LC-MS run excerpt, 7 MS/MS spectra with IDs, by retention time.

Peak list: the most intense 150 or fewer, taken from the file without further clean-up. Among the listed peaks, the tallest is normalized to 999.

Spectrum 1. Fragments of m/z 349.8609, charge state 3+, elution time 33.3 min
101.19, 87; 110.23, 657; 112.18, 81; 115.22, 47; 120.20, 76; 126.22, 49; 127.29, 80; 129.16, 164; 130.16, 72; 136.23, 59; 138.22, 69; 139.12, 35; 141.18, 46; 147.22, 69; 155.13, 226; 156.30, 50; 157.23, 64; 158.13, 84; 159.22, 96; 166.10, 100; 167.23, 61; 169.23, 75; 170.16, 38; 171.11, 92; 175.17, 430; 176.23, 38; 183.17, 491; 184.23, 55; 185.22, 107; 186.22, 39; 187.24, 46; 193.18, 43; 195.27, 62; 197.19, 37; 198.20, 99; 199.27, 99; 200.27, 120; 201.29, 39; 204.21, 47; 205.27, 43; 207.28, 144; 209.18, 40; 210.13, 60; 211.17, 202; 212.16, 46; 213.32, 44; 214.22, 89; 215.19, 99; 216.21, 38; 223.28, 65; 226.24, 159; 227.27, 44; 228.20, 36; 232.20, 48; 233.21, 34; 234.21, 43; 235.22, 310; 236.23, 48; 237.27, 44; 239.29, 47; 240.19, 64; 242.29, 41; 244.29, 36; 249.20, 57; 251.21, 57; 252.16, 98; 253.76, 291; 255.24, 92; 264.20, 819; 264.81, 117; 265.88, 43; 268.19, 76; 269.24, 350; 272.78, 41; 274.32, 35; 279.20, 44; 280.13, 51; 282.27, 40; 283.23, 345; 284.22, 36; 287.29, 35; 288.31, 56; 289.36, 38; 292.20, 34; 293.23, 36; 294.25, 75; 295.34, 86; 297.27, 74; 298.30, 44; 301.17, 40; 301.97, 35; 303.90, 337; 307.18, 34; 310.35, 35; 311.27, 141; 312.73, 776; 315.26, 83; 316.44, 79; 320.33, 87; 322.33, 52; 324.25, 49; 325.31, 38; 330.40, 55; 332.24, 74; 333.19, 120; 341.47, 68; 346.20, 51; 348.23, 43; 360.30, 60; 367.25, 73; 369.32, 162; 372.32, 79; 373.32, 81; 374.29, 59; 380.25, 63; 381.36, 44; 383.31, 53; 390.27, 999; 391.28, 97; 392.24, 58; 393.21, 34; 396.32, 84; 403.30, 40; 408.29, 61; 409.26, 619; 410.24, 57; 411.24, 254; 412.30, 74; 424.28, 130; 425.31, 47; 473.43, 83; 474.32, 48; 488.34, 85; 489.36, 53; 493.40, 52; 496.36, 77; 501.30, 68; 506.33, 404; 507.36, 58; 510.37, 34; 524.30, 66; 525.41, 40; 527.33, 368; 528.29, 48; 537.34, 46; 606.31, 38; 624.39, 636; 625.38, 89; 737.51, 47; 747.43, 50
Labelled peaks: 175.17 y1, 409.26 y3, 506.33 y4, 253.76 y4^2, 315.26 b3, 215.19 b4^2, 320.33 b6^2, 198.20 b2-H2O, 411.24 b4-H2O, 311.27 b6-H2O^2, 101.19 a1, 158.13 y1-NH3 or b3^2, 110.23 imm(H), 410.24 y3 13C, 412.30 b4-H2O 13C, 507.36 y4 13C
Sequences that fit:
1. QSVNLPPHR [98%]
Monoisotopic mass: 1046.5621 Da

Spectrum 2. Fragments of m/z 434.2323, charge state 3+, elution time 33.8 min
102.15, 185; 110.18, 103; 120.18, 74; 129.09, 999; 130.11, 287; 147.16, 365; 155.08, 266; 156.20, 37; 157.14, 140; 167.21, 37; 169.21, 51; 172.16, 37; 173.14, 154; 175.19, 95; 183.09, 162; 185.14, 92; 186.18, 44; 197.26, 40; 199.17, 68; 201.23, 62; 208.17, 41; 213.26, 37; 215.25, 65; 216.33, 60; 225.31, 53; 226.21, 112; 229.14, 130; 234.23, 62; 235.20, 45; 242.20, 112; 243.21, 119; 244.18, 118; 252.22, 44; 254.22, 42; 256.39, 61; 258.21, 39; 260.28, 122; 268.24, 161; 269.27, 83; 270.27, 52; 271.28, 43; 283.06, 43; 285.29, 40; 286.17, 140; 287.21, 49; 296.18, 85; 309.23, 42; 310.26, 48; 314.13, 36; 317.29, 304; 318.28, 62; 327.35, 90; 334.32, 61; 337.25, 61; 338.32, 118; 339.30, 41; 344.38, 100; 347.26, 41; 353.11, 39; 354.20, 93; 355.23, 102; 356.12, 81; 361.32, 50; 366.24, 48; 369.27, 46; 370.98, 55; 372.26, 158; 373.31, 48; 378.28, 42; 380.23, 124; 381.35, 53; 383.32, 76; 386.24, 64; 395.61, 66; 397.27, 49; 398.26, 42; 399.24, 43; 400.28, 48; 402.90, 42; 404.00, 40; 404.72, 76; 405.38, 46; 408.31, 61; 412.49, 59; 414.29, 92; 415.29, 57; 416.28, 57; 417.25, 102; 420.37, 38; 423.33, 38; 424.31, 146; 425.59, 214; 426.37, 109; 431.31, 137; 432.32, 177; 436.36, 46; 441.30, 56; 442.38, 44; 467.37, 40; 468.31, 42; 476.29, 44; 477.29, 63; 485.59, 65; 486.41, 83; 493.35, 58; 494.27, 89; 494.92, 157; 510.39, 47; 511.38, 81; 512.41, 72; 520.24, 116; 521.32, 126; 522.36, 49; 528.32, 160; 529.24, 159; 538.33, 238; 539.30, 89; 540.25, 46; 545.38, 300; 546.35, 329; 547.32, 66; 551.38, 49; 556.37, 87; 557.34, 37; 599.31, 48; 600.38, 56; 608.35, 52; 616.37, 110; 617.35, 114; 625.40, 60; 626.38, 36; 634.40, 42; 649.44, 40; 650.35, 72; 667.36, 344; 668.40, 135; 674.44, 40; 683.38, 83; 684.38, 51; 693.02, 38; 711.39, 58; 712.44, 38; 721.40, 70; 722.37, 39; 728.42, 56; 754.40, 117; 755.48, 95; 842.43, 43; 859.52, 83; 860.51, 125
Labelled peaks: 147.16 y1, 260.28 y2, 317.29 y3, 431.31 y4, 545.38 y5, 616.37 y6, 859.52 y8, 494.27 y9^2, 201.23 b2, 314.13 b3, 556.37 b5, 521.32 b10^2, 129.09 y1-H2O, 242.20 y2-H2O, 243.21 y2-NH3, 183.09 b2-H2O, 296.18 b3-H2O, 424.31 b4-H2O, 538.33 b5-H2O, 667.36 b6-H2O, 102.15 a1, 173.14 a2, 286.17 a3, 414.29 y4-NH3 or a4, 528.32 y5-NH3 or a5, 539.30 b5-H2O 13C, 557.34 b5 13C, 668.40 b6-H2O 13C
Sequences that fit:
1. EAIKNEANNGLK [99%]
Monoisotopic mass: 1299.6783 Da

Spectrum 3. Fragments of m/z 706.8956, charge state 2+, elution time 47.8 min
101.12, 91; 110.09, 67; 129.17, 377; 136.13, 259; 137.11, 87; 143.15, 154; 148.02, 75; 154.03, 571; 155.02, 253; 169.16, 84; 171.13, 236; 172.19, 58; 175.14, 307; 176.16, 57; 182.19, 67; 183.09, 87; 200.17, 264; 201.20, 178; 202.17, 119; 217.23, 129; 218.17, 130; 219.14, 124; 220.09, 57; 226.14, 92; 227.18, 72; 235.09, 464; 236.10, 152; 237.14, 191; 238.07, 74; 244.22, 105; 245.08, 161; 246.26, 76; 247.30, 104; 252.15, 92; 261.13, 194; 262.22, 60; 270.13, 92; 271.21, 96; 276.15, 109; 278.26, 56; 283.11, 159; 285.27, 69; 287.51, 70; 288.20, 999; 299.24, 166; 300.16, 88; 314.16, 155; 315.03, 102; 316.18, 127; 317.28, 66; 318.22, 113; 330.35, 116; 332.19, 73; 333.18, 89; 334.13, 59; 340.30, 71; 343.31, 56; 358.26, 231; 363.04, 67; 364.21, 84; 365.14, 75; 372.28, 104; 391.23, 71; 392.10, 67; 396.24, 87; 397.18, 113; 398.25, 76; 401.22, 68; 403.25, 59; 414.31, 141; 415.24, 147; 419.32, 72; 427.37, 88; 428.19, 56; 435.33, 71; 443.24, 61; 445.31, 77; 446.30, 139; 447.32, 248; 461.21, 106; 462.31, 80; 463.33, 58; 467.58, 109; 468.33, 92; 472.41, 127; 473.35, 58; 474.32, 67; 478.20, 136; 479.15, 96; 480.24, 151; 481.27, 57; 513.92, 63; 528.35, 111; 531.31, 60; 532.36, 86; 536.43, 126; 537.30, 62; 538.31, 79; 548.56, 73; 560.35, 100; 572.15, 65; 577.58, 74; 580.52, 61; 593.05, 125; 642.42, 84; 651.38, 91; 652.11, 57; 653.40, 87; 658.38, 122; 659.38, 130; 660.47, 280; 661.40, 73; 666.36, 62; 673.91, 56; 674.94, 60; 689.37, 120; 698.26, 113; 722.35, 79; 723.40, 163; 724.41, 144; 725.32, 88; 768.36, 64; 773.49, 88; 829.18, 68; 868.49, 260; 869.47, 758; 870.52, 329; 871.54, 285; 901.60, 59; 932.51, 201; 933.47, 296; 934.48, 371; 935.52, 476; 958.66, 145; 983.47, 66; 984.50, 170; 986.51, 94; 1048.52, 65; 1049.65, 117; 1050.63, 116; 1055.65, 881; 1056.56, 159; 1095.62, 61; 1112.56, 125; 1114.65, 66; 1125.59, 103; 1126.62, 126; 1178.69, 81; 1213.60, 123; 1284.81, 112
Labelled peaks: 175.14 y1, 288.20 y2, 403.25 y3, 474.32 y4, 660.47 y6, 773.49 y7, 901.60 y8, 958.66 y9, 1055.65 y10, 528.35 y10^2, 1126.62 y11, 1213.60 y12, 1284.81 y13, 200.17 b2, 358.26 b4, 1125.59 b12, 271.21 y2-NH3, 642.42 y6-H2O, 182.19 b2-H2O, 183.09 b2-NH3, 270.13 b3-NH3, 340.30 b4-H2O, 101.12 a1, 330.35 a4, 427.37 a5, 661.40 y6 13C, 1056.56 y10 13C
Sequences that fit:
1. KASAPGQISVADLR [99%]
Monoisotopic mass: 1411.7783 Da

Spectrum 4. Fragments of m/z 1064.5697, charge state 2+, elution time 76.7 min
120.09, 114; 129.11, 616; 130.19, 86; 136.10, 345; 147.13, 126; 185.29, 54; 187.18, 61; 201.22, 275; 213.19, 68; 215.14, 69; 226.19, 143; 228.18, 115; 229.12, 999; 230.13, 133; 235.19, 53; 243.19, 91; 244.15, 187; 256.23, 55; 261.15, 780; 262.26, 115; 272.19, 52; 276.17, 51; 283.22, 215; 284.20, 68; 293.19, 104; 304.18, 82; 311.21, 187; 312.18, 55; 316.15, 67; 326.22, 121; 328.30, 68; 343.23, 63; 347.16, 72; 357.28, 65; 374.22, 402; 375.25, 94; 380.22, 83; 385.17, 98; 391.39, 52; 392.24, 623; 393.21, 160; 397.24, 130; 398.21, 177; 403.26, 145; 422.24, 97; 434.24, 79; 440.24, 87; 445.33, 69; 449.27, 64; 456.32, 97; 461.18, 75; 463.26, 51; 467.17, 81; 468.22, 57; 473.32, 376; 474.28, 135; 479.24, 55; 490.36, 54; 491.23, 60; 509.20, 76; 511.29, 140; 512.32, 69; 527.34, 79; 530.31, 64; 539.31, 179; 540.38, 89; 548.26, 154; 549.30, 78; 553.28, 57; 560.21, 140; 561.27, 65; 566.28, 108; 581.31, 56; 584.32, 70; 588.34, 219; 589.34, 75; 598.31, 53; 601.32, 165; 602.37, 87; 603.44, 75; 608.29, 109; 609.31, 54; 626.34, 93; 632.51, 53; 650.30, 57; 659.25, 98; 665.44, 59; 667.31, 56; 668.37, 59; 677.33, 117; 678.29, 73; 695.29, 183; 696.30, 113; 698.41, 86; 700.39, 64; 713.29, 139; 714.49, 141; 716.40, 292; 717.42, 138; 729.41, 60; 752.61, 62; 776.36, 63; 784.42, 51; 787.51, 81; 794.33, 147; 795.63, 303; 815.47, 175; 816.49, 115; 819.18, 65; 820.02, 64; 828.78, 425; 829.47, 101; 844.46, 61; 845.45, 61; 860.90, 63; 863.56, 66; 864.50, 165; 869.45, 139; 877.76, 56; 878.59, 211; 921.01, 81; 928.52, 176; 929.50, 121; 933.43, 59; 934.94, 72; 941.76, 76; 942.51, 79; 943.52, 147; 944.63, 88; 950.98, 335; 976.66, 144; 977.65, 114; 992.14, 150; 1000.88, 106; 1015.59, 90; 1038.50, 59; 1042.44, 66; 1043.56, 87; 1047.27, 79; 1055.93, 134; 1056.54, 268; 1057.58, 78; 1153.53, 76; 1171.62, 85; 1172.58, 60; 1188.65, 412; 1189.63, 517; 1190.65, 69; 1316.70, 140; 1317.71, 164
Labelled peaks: 147.13 y1, 261.15 y2, 374.22 y3, 473.32 y4, 588.34 y5, 716.40 y6, 863.56 y7, 976.66 y8, 1188.65 y10, 1316.70 y11, 795.63 y14^2, 950.98 y16^2, 229.12 b2, 392.24 b3, 539.31 b4, 626.34 b5, 713.29 b6, 129.11 y1-H2O, 243.19 y2-H2O, 244.15 y2-NH3, 357.28 y3-NH3, 456.32 y4-NH3, 698.41 y6-H2O, 1171.62 y10-NH3, 608.29 b5-H2O, 695.29 b6-H2O, 794.33 b7-H2O, 201.22 a2, 511.29 a4, 598.31 a5, 784.42 a7, 120.09 imm(F), 136.10 imm(Y), 375.25 y3 13C, 393.21 b3 13C, 474.28 y4 13C, 589.34 y5 13C, 609.31 b5-H2O 13C, 717.42 y6 13C, 977.65 y8 13C, 1172.58 y10-NH3 13C
Sequences that fit:
1. VEYFSSVKPDLFKDVINK [99%]
Monoisotopic mass: 2127.1252 Da

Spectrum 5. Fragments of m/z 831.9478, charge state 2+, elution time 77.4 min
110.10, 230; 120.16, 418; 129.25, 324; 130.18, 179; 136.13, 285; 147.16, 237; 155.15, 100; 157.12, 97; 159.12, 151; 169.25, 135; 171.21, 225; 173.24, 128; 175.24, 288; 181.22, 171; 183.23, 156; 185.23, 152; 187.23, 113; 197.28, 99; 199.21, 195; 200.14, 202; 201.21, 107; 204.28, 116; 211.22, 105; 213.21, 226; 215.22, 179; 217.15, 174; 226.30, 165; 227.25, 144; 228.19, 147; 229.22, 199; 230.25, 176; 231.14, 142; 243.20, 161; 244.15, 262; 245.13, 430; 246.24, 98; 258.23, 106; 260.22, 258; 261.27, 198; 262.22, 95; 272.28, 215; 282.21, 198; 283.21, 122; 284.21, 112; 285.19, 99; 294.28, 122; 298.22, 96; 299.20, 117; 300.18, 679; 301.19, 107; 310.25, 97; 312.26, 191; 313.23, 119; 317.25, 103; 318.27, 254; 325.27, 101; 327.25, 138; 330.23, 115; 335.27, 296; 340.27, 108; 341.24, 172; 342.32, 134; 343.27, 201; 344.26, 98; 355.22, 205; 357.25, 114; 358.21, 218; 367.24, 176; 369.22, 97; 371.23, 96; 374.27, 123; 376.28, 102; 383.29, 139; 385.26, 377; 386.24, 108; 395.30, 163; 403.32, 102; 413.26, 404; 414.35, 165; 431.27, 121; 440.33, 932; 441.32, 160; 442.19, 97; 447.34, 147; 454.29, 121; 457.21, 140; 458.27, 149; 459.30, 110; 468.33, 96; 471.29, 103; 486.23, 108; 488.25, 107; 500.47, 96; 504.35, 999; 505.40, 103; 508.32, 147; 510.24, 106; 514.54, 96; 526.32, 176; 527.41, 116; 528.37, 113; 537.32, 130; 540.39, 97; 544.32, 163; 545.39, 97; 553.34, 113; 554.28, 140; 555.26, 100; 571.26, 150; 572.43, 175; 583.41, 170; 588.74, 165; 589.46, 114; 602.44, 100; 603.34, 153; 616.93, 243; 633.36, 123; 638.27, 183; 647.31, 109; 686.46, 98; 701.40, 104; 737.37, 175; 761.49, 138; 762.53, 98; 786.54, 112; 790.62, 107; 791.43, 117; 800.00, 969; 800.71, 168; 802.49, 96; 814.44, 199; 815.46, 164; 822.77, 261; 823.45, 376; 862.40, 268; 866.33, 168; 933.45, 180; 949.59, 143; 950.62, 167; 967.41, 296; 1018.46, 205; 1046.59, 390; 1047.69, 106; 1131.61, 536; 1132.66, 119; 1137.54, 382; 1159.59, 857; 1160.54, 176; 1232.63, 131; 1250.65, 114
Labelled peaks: 147.16 y1, 260.22 y2, 1159.59 y11, 633.36 b5, 862.40 b8, 933.45 b9, 1046.59 b10, 243.20 y2-NH3, 129.25 a1 or y1-H2O, 374.27 b3-NH3 or b7^2, 486.23 b4-H2O or y4-H2O, 504.35 y4 or b4, 120.16 imm(F), 1047.69 b10 13C, 1160.54 y11 13C
Sequences that fit:
1. RFSLEGGDALIPM[+15.9949]LK [99%]
Monoisotopic mass: 1661.8811 Da

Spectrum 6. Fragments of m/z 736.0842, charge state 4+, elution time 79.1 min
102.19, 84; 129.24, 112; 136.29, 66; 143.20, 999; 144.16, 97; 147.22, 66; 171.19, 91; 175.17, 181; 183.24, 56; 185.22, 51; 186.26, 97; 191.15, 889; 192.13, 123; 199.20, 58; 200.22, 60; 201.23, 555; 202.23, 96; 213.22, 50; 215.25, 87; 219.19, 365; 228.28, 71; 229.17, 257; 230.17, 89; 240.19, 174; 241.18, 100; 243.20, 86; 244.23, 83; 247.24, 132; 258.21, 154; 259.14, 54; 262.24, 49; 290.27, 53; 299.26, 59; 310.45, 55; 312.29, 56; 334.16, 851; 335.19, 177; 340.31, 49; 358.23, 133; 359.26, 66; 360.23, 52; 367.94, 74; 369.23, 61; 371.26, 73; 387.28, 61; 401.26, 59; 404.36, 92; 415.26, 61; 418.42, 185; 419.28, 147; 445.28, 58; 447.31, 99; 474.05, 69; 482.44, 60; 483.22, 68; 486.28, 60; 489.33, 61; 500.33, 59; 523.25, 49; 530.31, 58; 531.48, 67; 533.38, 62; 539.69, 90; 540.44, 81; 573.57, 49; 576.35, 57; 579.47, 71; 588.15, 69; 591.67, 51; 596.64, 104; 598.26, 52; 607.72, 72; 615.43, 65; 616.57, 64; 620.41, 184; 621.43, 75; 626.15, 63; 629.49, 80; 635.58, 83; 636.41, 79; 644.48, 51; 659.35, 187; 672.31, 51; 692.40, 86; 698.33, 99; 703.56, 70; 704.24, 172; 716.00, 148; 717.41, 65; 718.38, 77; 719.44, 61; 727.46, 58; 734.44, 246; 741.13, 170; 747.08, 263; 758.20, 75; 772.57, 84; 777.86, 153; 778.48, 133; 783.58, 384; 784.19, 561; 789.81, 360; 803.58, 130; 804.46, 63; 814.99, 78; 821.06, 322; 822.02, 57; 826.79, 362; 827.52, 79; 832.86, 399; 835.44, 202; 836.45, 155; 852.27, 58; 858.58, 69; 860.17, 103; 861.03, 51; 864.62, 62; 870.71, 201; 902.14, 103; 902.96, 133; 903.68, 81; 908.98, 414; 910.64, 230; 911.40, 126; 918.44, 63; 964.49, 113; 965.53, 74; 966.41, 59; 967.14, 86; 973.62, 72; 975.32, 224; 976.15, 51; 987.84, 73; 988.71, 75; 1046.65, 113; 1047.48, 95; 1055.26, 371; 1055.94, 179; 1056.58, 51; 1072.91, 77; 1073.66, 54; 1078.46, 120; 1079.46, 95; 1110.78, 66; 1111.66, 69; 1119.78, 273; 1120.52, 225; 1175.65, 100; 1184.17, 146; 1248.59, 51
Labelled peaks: 175.17 y1, 404.36 y3, 533.38 y4, 620.41 y5, 835.44 y7, 418.42 y7^2, 964.49 y8, 1078.46 y9, 803.58 y13^2, 860.17 y14^2, 910.64 y15^2, 1055.26 y17^2, 1119.78 y18^2, 789.81 y19^3, 832.86 y20^3, 219.19 b2, 334.16 b3, 447.31 b4, 576.35 b5, 387.28 y3-NH3, 191.15 a2, 747.08 b12^2 or y18^3, 975.32 y16^2 or b8-H2O, 621.43 y5 13C, 965.53 y8 13C, 1079.46 y9 13C
Sequences that fit:
1. SMDLEQEC[+57.0215]ETLREELNETNSETKR [99%]
Monoisotopic mass: 2940.3077 Da

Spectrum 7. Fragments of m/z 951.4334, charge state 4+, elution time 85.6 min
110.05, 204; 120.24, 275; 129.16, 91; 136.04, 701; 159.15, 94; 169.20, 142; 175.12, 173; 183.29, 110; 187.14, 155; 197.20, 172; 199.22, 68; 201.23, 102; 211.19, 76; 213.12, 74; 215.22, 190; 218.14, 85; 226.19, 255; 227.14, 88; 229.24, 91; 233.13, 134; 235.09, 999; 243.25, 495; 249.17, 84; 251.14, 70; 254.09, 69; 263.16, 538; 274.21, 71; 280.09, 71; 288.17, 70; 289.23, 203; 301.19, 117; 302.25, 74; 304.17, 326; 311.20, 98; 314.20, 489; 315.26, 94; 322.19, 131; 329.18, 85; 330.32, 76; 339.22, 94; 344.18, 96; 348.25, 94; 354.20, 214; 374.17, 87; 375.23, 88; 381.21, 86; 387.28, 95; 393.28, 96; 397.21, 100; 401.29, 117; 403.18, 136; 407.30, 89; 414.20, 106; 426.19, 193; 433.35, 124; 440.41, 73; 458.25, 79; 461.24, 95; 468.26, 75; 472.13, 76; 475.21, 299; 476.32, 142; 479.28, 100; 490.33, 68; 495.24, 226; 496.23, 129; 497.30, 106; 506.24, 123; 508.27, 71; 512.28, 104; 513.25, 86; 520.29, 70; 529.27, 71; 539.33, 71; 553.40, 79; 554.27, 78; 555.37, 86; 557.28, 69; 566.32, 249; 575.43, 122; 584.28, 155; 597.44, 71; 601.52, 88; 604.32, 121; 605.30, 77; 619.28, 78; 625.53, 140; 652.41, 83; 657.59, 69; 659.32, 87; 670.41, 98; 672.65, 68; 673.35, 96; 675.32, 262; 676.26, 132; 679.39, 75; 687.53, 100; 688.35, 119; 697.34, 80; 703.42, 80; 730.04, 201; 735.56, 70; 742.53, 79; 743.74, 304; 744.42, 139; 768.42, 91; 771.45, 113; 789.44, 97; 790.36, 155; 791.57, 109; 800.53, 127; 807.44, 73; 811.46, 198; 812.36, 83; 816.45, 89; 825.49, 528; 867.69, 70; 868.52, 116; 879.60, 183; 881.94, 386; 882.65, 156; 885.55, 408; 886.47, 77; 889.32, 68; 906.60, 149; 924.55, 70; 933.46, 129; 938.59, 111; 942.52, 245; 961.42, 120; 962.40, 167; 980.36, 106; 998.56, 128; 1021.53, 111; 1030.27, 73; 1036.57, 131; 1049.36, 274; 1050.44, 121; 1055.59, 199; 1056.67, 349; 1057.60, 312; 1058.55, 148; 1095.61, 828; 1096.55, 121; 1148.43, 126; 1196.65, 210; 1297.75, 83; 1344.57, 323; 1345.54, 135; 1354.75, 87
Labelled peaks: 175.12 y1, 289.23 y3, 475.21 y4, 604.32 y5, 675.32 y6, 790.36 y7, 962.40 y9, 1049.36 y10, 1148.43 y11, 1344.57 y13, 879.60 y16^2, 263.16 b2, 426.19 b3, 584.28 b5, 697.34 b6, 458.25 y4-NH3, 235.09 a2, 110.05 imm(H), 136.04 imm(Y), 159.15 imm(W), 676.26 y6 13C, 1345.54 y13 13C
Sequences that fit:
1. DFYSALPQQWSEQHDNVHYIPVVSGDDAEWGGR [99%]
Monoisotopic mass: 3801.7084 Da

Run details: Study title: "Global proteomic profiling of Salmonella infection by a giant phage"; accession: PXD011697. The biological material was derived from Salmonella phage SPN3US. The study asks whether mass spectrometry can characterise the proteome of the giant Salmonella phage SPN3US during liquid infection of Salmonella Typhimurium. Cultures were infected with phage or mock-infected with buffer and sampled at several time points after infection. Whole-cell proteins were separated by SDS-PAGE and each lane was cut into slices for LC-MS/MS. Experimental condition: material: cells; medium: M9CA medium with glucose. The peptides result from digestion with trypsin. The data come from Orbitrap Fusion Lumos. Expect fragment mass errors of up to 0.5 m/z.